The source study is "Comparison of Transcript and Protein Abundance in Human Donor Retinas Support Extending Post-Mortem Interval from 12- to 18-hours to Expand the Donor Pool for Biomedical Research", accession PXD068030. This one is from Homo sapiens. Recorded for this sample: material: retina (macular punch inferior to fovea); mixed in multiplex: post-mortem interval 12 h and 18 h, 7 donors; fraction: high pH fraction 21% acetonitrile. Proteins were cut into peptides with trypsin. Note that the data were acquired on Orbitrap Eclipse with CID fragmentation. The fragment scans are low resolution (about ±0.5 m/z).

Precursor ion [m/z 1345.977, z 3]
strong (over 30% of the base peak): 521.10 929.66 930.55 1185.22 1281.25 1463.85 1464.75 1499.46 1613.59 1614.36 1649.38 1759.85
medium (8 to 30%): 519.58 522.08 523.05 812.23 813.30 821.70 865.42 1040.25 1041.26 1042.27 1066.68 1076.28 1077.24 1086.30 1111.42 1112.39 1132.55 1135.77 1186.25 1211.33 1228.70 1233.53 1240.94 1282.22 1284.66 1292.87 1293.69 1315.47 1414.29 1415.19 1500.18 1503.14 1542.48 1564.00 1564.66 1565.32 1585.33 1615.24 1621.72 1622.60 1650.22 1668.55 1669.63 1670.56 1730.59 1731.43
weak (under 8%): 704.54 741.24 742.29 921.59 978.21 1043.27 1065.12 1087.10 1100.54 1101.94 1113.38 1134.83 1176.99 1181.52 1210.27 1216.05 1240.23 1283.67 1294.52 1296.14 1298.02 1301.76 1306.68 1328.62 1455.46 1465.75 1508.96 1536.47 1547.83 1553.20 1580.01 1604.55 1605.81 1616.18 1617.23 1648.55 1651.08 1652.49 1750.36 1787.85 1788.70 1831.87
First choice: [TMTpro]-ADNK[TMTpro]PC[Carbamidomethyl]LSFSEPENAVSEIEVAEVAYDAEED
How sure: highly likely
Formula: C161[13C]14H269N37[15N]4O65S
Calculated monoisotopic mass: 4034.9076 Da
Backbone bonds with an ion: 12 of 30
From protein: Sorting nexin-16 (SNX16, P57768)
Protein positions: 314-344
Measured neutral mass: 4034.909 Da
Fragment assignments: 741.24 y6+; 812.23 y7+; 1040.25 y9+; 1111.42 y10+; 1668.55 y15+; 519.58 b4++; 1134.83 b5+; 704.54 b7++; 821.70 b9++; 929.66 b11++; 978.21 b12++; 1292.87 b18++; 1648.55 b25++; 1283.67 b18-H2O++; 813.30 y7+ isotope